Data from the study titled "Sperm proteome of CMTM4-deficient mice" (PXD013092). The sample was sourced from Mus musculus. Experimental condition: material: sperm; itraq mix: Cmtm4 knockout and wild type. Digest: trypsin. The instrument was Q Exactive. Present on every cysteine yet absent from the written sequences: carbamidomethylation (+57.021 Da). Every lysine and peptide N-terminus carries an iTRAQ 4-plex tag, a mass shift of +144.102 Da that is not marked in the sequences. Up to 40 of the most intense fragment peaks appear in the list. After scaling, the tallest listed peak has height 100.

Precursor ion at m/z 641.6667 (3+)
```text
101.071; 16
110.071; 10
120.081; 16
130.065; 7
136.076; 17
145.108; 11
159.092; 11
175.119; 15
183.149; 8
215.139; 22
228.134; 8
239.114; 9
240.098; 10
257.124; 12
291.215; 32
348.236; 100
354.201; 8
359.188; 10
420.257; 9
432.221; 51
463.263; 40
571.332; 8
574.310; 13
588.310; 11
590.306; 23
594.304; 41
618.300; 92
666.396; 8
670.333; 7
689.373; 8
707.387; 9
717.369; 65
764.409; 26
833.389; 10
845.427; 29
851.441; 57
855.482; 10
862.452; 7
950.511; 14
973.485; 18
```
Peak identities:
  101.071 Imm-Q
  145.108 intact tag
  159.092 Imm-W
  228.134 int(VQ)
  257.124 int(QQ)
  291.215 y1
  348.236 y2
  354.201 y5(2+)
  432.221 b3
  463.263 y3
  590.306 a4
  594.304 y4
  618.300 b4
  689.373 y5-18
  707.387 y5
  717.369 b5
  764.409 y6
  845.427 b6
  851.441 y7
  950.511 y8
  973.485 b7
Sequence: ASEWVQQVSGLMDGK (high)
Mods: only the fixed ones
Error: -1.5 ppm
Matched intensity: 76%
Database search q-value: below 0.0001
From protein: Alanine--tRNA ligase, cytoplasmic (Aars1, Q8BGQ7)
Precursor neutral mass: 1921.978 Da